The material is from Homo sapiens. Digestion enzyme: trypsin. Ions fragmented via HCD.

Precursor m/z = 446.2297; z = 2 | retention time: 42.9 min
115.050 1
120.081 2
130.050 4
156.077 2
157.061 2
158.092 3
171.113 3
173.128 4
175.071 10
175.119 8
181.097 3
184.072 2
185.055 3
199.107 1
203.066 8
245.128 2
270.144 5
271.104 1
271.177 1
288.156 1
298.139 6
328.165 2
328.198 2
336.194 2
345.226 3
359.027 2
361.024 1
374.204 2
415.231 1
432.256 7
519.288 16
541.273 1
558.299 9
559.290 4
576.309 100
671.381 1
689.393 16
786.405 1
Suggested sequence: DSIGSSGLR
Estimated confidence: almost certain
Elemental formula: C35H62N12O15 | Theoretical neutral mass: 890.4458 Da | Precursor mass error: -1.0 ppm | Intensity explained: 83% | Precursor neutral mass: 890.445 Da
Fragment annotation: 576.31 y6 | 689.39 y7 | 519.29 y5 | 175.07 a2 | 558.30 y6-H2O | 203.07 b2 | 175.12 y1 | 432.26 y4 | 298.14 b3-H2O | 185.06 b2-H2O | 345.23 y3 | 171.11 internal-IG | 158.09 y1-NH3 | 336.19 y7-H2O^2 | 328.20 y3-NH3 | 415.23 y4-NH3 | 271.18 y2-NH3 | 288.16 a3 | 671.38 y7-H2O